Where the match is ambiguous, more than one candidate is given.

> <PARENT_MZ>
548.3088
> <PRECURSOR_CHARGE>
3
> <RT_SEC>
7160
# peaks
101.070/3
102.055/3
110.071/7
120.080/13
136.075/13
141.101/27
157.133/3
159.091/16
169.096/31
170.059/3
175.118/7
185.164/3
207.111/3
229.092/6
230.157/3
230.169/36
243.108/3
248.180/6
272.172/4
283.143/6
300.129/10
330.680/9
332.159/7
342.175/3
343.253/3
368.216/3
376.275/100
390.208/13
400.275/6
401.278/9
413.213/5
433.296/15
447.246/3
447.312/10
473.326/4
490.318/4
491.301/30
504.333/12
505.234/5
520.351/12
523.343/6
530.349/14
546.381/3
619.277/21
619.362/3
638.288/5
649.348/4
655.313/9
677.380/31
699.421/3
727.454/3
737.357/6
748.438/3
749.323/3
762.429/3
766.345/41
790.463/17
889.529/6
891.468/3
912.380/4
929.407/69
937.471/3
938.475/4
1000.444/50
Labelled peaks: y1 +K[+229.1629] = 376.275, y2 +D = 491.301, y3 +W = 677.380, y4 +L = 790.463, y5 +V = 889.529, b2 +NN = 229.092, b3 +A = 300.129, b4 +L = 413.213, b6 +NQ = 655.313, y3-17^2+ = 330.680, b6-17 = 638.288, b7-17 = 737.357, internal NQV = 342.175, imm Q = 101.070, imm W = 159.091, tag ion = 230.169
Candidate sequences: {"NNALNQVVLWDK[+229.1629]": "99%"}
PTMs: a TMT 6/10/11-plex tag on K12; Elemental formula: C71[13C]4H120N19[15N]O21; Calculated monoisotopic mass: 1641.9041 Da; Error: +0.3 ppm; Intensity explained: 38%; Cleavages seen: 9 of 11; Neutral mass: 1641.905 Da; Order not fixed by the main ion series: N5-Q6

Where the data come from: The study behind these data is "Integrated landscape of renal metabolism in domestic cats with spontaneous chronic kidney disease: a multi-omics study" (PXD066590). The sample comes from Felis catus. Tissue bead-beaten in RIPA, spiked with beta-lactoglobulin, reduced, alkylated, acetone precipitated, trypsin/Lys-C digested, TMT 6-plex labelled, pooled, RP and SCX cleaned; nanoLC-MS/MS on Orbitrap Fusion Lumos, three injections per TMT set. Peptides were produced with trypsin as the protease. These spectra were measured on Orbitrap Fusion Lumos.